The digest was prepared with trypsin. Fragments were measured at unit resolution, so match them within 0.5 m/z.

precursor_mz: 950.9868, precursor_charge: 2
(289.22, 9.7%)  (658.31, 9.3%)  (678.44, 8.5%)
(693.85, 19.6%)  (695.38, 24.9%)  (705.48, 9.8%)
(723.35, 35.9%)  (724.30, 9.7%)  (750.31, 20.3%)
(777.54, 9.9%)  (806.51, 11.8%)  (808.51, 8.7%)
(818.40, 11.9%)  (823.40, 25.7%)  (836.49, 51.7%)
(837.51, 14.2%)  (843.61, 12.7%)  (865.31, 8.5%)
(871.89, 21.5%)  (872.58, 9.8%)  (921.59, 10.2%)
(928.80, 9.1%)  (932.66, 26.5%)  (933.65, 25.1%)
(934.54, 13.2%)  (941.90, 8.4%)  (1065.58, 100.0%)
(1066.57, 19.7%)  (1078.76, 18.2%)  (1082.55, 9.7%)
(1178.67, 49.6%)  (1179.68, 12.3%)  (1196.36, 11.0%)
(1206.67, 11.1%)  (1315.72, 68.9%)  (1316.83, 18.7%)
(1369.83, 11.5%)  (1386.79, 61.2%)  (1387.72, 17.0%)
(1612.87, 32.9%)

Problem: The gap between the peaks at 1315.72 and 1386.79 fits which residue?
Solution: Gap of 71.07 observed, consistent with residue mass 71.04 for alanine (A).

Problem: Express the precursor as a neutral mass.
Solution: (m/z − 1.00728) × 2 = 1899.959 Da.

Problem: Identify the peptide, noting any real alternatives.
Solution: SAGWIAHILEQYKDNR, 0.99

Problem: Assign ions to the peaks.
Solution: y2 289.22, y5 695.38, y6 823.40, y8 1065.58, y9 1178.67, y10 1315.72, y10 2+ 658.31, y11 1386.79, y11 2+ 693.85, y12 2+ 750.31, y13 2+ 843.61, y14 2+ 871.89, b7 723.35, b8 836.49, b10 1078.76, b11 1206.67, b12 1369.83, b14 1612.87, y5-NH3 678.44, y6-NH3 806.51, b7-H2O 705.48, b8-H2O 818.40, a8 808.51, a9 921.59, parent-H2O 2+ 941.90, b7 isotope 724.30, b8 isotope 837.51, y8 isotope 1066.57, y9 isotope 1179.68, y10 isotope 1316.83, y11 isotope 1387.72